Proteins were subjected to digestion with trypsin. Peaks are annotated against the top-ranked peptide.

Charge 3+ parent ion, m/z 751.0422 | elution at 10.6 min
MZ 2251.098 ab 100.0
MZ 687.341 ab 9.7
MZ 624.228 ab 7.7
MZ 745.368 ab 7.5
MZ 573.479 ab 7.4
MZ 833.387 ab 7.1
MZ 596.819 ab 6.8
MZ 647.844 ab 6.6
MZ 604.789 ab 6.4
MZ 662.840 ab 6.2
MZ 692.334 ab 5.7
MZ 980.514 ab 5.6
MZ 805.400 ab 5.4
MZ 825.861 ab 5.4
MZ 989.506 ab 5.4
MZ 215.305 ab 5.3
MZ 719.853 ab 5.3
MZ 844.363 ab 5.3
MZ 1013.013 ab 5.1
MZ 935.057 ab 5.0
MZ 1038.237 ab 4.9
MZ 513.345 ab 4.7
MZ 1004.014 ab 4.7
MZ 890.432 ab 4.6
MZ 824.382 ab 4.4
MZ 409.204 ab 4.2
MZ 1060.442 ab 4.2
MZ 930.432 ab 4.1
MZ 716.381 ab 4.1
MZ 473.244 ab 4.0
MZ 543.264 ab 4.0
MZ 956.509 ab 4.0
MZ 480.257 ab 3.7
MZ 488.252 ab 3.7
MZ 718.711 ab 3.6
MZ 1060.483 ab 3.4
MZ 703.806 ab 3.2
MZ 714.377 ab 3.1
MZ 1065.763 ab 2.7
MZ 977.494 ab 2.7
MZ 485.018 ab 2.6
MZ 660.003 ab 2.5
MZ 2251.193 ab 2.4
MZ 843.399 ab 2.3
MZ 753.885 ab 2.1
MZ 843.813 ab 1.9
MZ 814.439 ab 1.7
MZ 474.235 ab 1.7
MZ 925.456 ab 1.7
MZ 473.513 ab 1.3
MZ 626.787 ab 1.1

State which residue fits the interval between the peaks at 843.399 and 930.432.
The gap equals 87.033 and corresponds to serine (S), which has a residue mass of 87.032.

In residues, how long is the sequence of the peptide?
20 residues.

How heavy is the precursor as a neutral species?
The expression (m/z − 1.00728) × 3 evaluates to 2250.105 Da.

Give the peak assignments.
| m/z | ion |
|---|---|
| 2251.098 | precursor |
| 745.368 | precursor-NH3³⁺ |
| 833.387 | y(14)²⁺ |
| 596.819 | b(11)²⁺ |
| 989.506 | y(17)²⁺ |
| 824.382 | y(14)-H2O²⁺ |
| 930.432 | y(8) |
| 473.244 | b(5) |
| 480.257 | y(4) |
| 977.494 | b(9) |
| 660.003 | y(17)³⁺ |
| 843.399 | y(7) |
| 814.439 | b(8) |
| 925.456 | y(16)²⁺ |

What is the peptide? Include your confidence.
  SADKALEVYKSESEAYASFR, 0.99